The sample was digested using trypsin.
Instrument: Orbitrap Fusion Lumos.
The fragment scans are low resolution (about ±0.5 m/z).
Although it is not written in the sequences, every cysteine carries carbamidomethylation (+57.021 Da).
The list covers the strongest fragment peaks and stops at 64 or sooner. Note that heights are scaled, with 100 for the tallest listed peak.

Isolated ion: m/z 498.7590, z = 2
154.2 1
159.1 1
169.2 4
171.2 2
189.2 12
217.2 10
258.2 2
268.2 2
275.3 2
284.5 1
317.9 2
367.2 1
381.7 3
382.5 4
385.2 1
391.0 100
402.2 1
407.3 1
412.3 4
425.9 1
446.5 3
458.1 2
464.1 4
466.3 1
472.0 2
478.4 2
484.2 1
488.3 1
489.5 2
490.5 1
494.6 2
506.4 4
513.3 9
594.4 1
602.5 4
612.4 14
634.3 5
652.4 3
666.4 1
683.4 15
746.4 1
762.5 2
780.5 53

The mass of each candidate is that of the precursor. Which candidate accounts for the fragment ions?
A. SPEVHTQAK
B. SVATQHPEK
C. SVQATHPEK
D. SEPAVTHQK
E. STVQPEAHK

Candidate D.

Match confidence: confident
Labelled peaks: 189.2 a2; 217.2 b2; 275.3 y2; 391.0 y7^2; 412.3 y3; 446.5 y8-18^2; 513.3 y4; 612.4 y5; 683.4 y6; 762.5 y7-18; 780.5 y7